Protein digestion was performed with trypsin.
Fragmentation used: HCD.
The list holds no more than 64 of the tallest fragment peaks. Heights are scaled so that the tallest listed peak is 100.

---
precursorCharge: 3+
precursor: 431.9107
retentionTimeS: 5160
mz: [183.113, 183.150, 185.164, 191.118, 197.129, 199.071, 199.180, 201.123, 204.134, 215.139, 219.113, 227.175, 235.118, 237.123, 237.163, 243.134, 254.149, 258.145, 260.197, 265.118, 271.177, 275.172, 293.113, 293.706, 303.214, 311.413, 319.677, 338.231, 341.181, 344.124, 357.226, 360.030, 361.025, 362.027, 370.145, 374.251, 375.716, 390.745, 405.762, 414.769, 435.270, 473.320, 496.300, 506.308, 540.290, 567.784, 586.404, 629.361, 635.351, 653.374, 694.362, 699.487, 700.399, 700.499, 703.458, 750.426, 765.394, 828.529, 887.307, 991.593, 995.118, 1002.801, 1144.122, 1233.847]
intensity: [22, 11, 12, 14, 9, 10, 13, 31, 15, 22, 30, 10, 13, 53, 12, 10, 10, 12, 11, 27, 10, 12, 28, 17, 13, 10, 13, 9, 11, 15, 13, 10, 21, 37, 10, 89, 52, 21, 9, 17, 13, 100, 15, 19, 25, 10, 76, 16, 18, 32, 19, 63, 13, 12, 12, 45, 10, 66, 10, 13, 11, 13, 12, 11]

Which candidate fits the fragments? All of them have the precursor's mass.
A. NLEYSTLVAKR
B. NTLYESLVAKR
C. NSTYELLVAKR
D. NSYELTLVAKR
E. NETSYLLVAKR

Result: C, NSTYELLVAKR.

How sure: 99%
Assignments: 237.16 = y_4++, 293.71 = y_5++, 303.21 = y_2, 357.23 = y_3-NH3, 374.25 = y_3, 405.76 = y_7-H2O++, 414.77 = y_7++, 473.32 = y_4, 496.30 = y_8++, 586.40 = y_5, 699.49 = y_6, 828.53 = y_7, 991.59 = y_8